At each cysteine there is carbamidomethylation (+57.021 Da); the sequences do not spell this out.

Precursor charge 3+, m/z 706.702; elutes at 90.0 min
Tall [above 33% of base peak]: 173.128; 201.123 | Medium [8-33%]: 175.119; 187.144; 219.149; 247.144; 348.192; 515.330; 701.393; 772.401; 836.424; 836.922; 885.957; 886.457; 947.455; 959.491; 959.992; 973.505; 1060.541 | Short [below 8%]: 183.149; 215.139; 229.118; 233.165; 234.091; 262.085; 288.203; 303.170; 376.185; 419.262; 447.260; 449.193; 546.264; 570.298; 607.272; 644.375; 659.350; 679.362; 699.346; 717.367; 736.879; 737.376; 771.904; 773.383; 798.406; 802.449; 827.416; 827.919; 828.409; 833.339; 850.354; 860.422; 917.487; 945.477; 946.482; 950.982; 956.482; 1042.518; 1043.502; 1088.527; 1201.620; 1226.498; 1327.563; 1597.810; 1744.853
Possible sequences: {"SIFVEANRLDGNTGENLIR": "99%"}
PTMs: none
Monoisotopic mass: 2117.0865 Da
Bond coverage: 14 of 18
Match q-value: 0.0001
Protein match: Small ribosomal subunit protein uS4 (rpsD, P56011)
Organism: Helicobacter pylori
Precursor neutral mass: 2117.084 Da
Peak identities: 173.128 is a2; 175.119 is y1; 201.123 is b2; 219.149 is internal FV-28; 229.118 is internal VE; 247.144 is internal FV; 288.203 is y2; 348.192 is b3; 376.185 is internal FVE; 419.262 is a4; 447.260 is b4; 515.330 is y4; 644.375 is y5; 679.362 is y12^2; 701.393 is y6; 771.904 is y14^2; 772.401 is y14^2 M+1; 802.449 is y7; 827.416 is y15-18^2; 827.919 is y15-17^2; 836.424 is y15^2; 836.922 is y15^2 M+1; 885.957 is y16^2; 886.457 is y16^2 M+1; 917.487 is b8; 950.982 is y17-17^2; 956.482 is y9-17; 959.491 is y17^2; 959.992 is y17^2 M+1; 973.505 is y9; 1088.527 is y10; 1201.620 is y11

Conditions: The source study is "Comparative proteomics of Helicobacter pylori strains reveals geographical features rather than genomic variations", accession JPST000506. Conditions of this sample: organism: Helicobacter pylori. Digested with trypsin.